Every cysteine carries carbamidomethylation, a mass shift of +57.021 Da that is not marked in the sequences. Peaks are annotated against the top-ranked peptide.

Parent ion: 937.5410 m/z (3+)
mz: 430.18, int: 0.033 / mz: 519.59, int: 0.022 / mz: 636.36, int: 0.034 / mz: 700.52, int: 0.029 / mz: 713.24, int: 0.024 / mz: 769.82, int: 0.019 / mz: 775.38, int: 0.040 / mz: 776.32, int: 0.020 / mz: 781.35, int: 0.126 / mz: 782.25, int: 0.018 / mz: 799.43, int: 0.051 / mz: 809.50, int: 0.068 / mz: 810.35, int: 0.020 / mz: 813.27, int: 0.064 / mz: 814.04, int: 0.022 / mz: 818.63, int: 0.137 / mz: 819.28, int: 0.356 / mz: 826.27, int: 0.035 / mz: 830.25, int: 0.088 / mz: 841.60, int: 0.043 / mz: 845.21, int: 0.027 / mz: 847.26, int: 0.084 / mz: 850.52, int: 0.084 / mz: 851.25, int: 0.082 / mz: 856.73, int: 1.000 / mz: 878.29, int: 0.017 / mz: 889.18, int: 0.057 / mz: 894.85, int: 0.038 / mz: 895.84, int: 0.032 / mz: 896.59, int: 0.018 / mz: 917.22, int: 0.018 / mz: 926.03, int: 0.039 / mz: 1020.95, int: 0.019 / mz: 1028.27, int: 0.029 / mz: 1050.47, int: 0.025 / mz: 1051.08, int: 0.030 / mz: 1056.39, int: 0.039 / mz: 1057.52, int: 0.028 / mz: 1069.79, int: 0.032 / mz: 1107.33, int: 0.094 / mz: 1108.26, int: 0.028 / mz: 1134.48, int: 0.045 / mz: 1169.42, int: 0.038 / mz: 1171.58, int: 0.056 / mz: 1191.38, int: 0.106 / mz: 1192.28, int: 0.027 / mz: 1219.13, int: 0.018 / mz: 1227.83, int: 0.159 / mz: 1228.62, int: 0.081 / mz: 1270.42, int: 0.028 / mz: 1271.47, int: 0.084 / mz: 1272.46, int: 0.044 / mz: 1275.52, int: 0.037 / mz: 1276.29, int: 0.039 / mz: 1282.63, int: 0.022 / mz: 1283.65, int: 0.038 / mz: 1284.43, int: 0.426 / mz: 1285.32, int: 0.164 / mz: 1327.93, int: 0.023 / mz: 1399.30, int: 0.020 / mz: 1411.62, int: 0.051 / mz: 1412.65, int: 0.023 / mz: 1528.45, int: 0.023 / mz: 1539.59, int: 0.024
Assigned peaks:
430.18	b4
636.36	y11++
713.24	b7
781.35	b21+++
819.28	b22+++
826.27	b8
850.52	b23-H2O+++
856.73	b23+++
1050.47	b19++
1056.39	b10
1057.52	b10 isotope
1107.33	b20++
1134.48	y10
1169.42	b11
1191.38	y21++
1227.83	b22++
1271.47	y11
1272.46	y11 isotope
1282.63	b12
1284.43	b23++
1327.93	y24++
1411.62	b13
1412.65	b13 isotope
1539.59	b14
Sequence: RASDVLAITEILEKHNATHIQIIPK (confidence 99%)
Modifications: none; Chemical formula: C125H212N36O37; Calculated monoisotopic mass: 2809.5814 Da; Precursor error: +7.0 ppm; Bond coverage: 15 of 24; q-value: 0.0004; Protein: Pyruvate kinase (C8U37_10753, A0A2T5ILI6); Location: 196-220; Residues whose order the peaks leave open: A2-D4, V5-A7, T9-E10, N16-H19, P24-K25

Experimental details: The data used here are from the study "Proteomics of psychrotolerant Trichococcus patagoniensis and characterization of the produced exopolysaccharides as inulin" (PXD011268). The sample comes from Trichococcus patagoniensis. Conditions of this sample: strain: DSM 18806T; material: cells; treatment: growth at 0 °C; extract: French press lysate, in-gel tryptic digest; fraction: gel slice b. For digestion, trypsin was used. Peptides were fragmented with CID and the spectra were recorded on LTQ Orbitrap. Fragments were measured at unit resolution, so match them within 0.5 m/z.